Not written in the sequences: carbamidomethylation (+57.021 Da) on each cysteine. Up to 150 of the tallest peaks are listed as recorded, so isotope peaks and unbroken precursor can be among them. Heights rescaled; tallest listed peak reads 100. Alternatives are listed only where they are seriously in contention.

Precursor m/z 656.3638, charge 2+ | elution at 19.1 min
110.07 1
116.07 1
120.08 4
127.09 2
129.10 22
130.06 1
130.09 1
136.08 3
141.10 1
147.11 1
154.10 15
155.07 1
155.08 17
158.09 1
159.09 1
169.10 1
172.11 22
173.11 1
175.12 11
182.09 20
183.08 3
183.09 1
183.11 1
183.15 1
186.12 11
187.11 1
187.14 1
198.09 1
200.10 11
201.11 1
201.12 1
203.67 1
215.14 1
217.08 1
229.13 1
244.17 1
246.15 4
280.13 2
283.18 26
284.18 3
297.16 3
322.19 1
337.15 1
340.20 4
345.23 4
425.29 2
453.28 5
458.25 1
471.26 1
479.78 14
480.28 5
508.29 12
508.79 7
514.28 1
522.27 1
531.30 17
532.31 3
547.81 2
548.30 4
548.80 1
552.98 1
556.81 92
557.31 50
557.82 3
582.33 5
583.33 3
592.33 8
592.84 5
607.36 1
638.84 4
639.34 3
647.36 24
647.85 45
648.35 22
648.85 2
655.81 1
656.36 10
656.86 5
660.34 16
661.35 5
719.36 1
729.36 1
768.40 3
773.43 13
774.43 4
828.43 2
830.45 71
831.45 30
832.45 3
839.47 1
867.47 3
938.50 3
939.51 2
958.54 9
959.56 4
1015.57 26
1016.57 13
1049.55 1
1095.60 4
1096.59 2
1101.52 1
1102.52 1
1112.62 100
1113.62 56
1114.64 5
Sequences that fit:
1. QAPGKGLEWVAR [99%]
Theoretical neutral mass: 1310.7095 Da
Share of listed intensity explained: 89%
Bond coverage: 11 of 11
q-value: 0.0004
Neutral mass: 1310.713 Da
Residues the ladder does not order: none
What each peak is: y1 175.12, y2 246.15, y3 345.23, y4 531.30, y5 660.34, y6 773.43, y7 830.45, y8 958.54, y8++ 479.78, y9 1015.57, y9++ 508.29, y10 1112.62, y10++ 556.81, y11++ 592.33, b2 200.10, b3 297.16, y1-NH3 158.09, y2-NH3 229.13, y4-NH3 514.28, y8-NH3++ 471.26, y10-NH3 1095.60, y10-H2O++ 547.81, y10-NH3++ 548.30, b2-H2O 182.09, b2-NH3 183.08, b3-NH3 280.13, b4-NH3 337.15, b6-NH3 522.27, a2 172.11, parent-H2O++ 647.36, parent-NH3++ 647.85, parent++ 656.36, internal PG-CO 127.09, internal AP-CO 141.10, internal PG 155.08, internal AP 169.10, internal GK 186.12, internal PGK 283.18, internal PGKG 340.20, internal PGKGL 453.28, internal PGKGLE 582.33, immonium W 159.09, a2 isotope 173.11, b2-H2O isotope 183.09, b2 isotope 201.11, internal PGK isotope 284.18, y8++ isotope 480.28, y9++ isotope 508.79, y4 isotope 532.31, y10++ isotope 557.31, y10++ 2nd isotope 557.82, internal PGKGLE isotope 583.33, y11++ isotope 592.84, parent-NH3++ isotope 648.35, parent-NH3++ 2nd isotope 648.85, parent++ isotope 656.86, y5 isotope 661.35, y6 isotope 774.43, y7 isotope 831.45, y7 2nd isotope 832.45, y9 isotope 1016.57, y10 isotope 1113.62

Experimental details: Protein cleavage by trypsin. The fragmentation method was HCD, and the measurements were made on Orbitrap Fusion Lumos.